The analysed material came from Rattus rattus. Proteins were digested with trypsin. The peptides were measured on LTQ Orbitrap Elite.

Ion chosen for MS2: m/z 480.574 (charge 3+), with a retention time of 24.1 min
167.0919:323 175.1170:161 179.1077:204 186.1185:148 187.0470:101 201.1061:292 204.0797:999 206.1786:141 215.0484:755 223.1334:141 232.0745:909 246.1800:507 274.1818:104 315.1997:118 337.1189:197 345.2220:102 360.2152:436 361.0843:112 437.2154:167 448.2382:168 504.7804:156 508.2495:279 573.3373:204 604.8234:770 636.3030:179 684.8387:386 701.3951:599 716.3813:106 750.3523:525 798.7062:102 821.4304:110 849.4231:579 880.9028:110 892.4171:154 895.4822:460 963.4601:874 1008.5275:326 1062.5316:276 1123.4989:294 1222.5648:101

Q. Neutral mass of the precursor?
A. Evaluating 3 × (m/z − 1.00728) gives 1438.700 Da.

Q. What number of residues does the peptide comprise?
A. Length: 12 residues.

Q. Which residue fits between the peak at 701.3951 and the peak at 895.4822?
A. The gap amounts to 194.0871; the matching residue is histidine (H) with carbamidomethylation at residue mass 194.0804.

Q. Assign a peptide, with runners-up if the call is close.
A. AC[+57.0215]AELH[+57.0215]QNVNVK (confidence 0.90)

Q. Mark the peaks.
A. 204.0797 [a2] | 232.0745 [b2] | 246.1800 [y2] | 437.2154 [int(ELH[+57.0215])] | 448.2382 [y7^2+] | 504.7804 [y8^2+] | 508.2495 [int(AELH[+57.0215])] | 573.3373 [y5] | 604.8234 [y10^2+] | 684.8387 [y11^2+] | 701.3951 [y6] | 895.4822 [y7]

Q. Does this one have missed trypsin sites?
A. It has none.